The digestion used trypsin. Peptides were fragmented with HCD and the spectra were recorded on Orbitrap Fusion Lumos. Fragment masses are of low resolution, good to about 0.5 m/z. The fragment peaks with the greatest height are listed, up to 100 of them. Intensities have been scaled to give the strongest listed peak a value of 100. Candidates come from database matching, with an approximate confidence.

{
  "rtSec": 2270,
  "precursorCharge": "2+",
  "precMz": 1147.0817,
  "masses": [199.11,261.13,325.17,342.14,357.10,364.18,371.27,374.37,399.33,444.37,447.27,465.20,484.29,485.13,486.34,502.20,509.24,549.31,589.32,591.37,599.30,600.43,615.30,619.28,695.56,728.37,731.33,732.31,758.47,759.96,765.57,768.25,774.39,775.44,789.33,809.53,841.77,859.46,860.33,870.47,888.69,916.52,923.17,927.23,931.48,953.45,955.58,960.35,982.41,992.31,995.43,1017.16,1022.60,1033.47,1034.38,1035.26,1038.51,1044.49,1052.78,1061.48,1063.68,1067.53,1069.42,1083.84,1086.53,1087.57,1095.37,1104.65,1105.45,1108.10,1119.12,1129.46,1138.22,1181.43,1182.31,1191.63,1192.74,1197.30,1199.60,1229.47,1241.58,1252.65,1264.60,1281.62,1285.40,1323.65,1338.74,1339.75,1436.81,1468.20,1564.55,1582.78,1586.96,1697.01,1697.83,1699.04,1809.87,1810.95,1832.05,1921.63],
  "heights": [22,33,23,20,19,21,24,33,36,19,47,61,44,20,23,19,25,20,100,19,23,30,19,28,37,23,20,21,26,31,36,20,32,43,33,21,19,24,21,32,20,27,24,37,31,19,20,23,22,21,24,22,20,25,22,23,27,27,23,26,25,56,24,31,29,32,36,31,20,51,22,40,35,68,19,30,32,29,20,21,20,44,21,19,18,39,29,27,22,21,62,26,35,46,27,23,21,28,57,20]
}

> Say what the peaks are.
y5 at 589.32, y15 at 1697.01, b4 at 484.29, y7 at 775.44, precursor-H2O²⁺ at 1138.22, y3 at 374.37, y2 at 261.13, y8-H2O at 870.47, y10 at 1104.65, y11 at 1191.63, y12 at 1338.74, y16 iso1 at 1810.95, y15 iso1 at 1697.83, y12 iso1 at 1339.75, y7-NH3 at 758.47, a2 at 199.11, y16 at 1809.87, b8 at 955.58, y10 iso1 at 1105.45, y4 at 502.20

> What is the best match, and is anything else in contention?
#1 ILEQLDENFSDTLSVSQINK, probability 0.99

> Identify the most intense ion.
m/z 589.32: y5, the last 5 residues (SQINK), charge 1+.

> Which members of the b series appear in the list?
b4 and b8.

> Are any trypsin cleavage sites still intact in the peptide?
Missed cleavages: none.